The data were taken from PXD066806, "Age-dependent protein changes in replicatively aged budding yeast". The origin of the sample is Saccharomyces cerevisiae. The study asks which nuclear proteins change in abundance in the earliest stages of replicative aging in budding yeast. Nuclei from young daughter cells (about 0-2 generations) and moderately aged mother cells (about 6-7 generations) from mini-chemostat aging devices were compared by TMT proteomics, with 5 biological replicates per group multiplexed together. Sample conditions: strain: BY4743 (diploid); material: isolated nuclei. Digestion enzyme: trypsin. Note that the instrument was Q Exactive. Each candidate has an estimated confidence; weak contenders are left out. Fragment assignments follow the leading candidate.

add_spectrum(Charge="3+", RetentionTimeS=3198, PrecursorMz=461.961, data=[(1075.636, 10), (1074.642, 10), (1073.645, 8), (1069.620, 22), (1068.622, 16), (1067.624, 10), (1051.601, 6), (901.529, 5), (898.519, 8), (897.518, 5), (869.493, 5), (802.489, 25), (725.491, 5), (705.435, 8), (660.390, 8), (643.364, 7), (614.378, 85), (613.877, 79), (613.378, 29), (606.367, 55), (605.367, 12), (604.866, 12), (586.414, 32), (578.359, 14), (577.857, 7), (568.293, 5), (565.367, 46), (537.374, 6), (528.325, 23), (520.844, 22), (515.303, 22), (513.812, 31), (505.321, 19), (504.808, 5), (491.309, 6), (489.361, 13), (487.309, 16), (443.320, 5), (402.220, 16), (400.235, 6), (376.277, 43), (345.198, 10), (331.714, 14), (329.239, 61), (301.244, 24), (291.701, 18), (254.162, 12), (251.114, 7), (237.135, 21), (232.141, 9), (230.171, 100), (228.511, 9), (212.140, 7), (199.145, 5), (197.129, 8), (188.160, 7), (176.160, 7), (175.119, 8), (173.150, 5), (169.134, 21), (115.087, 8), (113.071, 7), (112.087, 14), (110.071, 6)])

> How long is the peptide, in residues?
8 residues.

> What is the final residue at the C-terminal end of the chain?
Lysine, written K.

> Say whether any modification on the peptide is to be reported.
Yes. The peptide carries the following: a TMT 6/10/11-plex tag on the N-terminus and a TMT 6/10/11-plex tag on K8.

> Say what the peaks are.
| m/z | ion |
|---|---|
| 376.277 | y1 +K[TMT6plex] |
| 505.321 | y2 +E |
| 606.367 | y3 +T |
| 705.435 | y4 +V |
| 802.489 | y5 +P |
| 528.325 | y7^2 +PR |
| 329.239 | b1 +[TMT6plex]-V |
| 291.701 | b3^2 +PR |
| 504.808 | b7^2 |
| 487.309 | y2-H2O |
| 565.367 | b3-NH3 |
| 331.714 | b4-NH3^2 |
| 301.244 | a1 |
| 112.087 | R-NH3 immonium |
| 230.171 | tag ion |

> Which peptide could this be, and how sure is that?
[TMT6plex]-VPRPVTEK[TMT6plex] (prob. 99%)

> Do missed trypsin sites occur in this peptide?
None were missed.

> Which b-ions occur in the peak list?
b1, b3 and b7.

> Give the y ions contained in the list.
y1, y2, y3, y4, y5 and y7.